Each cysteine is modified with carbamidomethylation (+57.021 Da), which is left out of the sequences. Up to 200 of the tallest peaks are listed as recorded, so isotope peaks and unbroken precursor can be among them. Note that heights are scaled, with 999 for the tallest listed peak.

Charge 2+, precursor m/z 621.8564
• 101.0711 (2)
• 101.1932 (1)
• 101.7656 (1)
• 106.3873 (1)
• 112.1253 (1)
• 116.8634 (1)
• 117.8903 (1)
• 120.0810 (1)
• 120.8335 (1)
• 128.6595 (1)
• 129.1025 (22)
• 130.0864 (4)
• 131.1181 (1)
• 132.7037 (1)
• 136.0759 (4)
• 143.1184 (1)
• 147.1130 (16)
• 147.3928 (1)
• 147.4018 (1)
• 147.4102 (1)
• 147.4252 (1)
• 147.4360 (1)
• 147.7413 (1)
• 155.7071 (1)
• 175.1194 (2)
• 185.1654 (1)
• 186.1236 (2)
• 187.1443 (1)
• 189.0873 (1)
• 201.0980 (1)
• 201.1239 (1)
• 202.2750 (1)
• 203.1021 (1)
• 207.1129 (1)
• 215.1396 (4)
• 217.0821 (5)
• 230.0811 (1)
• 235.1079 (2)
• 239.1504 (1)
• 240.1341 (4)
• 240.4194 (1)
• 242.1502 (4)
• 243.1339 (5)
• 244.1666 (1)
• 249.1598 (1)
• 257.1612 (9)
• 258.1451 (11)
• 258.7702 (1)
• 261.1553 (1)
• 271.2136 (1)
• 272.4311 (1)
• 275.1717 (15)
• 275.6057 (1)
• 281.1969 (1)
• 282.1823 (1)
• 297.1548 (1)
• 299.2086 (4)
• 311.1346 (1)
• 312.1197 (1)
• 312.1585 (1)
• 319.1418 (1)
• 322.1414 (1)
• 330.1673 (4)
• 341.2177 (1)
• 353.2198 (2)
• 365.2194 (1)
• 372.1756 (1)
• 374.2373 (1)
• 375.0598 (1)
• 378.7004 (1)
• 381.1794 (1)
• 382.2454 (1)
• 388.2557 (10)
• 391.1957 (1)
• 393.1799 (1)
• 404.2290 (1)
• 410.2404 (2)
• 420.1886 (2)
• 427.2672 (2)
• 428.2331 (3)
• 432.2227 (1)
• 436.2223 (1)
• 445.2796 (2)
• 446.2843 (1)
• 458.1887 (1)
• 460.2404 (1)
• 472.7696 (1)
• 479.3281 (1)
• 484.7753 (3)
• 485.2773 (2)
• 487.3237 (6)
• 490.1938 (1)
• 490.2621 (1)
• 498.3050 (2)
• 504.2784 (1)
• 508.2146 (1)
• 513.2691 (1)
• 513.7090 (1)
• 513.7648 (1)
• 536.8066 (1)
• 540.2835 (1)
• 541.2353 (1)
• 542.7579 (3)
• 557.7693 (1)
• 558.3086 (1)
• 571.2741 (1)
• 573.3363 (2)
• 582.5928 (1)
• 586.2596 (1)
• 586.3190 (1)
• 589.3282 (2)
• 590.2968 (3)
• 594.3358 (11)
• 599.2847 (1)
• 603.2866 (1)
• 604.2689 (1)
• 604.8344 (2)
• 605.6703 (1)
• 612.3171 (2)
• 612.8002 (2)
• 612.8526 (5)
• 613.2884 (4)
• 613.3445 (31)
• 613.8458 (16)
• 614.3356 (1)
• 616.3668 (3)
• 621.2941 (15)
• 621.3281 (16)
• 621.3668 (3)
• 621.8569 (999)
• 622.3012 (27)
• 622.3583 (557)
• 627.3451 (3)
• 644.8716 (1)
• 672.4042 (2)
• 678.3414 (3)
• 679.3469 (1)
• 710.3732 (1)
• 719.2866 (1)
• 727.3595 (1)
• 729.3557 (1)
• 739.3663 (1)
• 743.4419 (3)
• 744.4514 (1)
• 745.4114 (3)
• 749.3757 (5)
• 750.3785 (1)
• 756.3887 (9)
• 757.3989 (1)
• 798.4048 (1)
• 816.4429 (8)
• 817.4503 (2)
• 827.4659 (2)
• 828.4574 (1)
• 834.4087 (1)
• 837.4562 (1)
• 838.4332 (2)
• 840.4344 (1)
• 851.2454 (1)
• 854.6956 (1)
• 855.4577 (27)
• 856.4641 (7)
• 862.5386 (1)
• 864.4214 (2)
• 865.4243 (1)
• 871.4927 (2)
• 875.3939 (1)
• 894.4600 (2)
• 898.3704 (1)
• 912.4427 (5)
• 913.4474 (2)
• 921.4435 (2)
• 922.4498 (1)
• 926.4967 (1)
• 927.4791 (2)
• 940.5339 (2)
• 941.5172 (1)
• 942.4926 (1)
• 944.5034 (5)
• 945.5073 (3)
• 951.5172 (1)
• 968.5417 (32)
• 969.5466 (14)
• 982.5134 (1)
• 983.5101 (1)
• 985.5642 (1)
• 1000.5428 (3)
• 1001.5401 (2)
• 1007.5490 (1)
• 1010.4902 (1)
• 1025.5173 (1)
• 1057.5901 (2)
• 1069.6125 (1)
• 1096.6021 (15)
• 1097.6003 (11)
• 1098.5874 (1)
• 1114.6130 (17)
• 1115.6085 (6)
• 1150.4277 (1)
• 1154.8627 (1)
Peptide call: KGIQAEEVLQK
Match confidence: near certain, 99%
Modifications: none
Molecular formula: C54H95N15O18
Calculated mass: 1241.6980 Da
Precursor mass error: +0.2 ppm
Order not shown by the fragments: none
Ion assignments: 101.0711 Q immonium, 129.1025 y1-H2O, 130.0864 y1-NH3, 147.1130 y1, 186.1236 b2, 242.1502 IQ internal, 257.1612 y2-H2O, 258.1451 y2-NH3, 271.2136 a3, 275.1717 y2, 281.1969 b3-H2O, 282.1823 b3-NH3, 299.2086 b3, 341.2177 VLQ internal, 378.7004 b7++, 388.2557 y3, 410.2404 b4-NH3, 427.2672 b4, 428.2331 b8++, 458.1887 QAEE internal, 484.7753 b9++, 485.2773 b9++ iso1, 487.3237 y4, 498.3050 b5, 612.8526 parent-H2O++, 613.3445 parent-NH3++, 613.8458 parent-NH3++ iso1, 616.3668 y5, 621.8569 parent++, 622.3583 parent++ iso1, 627.3451 b6, 739.3663 b7-NH3, 745.4114 y6, 756.3887 b7, 757.3989 b7 iso1, 816.4429 y7, 817.4503 y7 iso1, 827.4659 a8, 838.4332 b8-NH3, 855.4577 b8, 856.4641 b8 iso1, 926.4967 y8-H2O, 927.4791 y8-NH3, 944.5034 y8, 945.5073 y8 iso1, 951.5172 b9-NH3, 968.5417 b9, 969.5466 b9 iso1, 1057.5901 y9, 1096.6021 b10, 1097.6003 b10 iso1, 1114.6130 y10, 1115.6085 y10 iso1

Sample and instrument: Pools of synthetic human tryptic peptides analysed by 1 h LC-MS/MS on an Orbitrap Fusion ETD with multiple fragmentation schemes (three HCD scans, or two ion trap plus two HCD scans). The fragmentation method was HCD. Sample: chemically synthesised peptides.